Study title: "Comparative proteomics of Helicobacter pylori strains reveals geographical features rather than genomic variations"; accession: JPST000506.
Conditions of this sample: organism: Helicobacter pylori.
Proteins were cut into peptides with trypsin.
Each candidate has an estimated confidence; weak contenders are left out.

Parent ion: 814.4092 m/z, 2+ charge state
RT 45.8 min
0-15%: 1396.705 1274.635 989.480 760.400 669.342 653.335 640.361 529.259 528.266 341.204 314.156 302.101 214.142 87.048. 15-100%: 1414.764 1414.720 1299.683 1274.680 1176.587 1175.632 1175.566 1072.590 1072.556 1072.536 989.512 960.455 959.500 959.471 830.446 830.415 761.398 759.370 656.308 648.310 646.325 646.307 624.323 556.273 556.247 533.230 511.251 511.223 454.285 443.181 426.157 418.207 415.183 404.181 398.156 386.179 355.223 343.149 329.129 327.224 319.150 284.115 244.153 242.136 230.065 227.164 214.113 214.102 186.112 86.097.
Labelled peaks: 830.45 (y7), 1414.72 (y12), 959.50 (y8), 443.18 (b4), 1072.56 (y9), 533.23 (y4), 556.27 (b5), 1299.68 (y11), 426.16 (b4-NH3), 646.33 (y5), 86.10 (immonium L/I), 528.27 (y9-NH3++), 1396.71 (y12-H2O)
Peptide matches:
- (+57.02)-GVDNLLEALLEC(+57.02)PK (50%)
Neutral mass: 1626.804 Da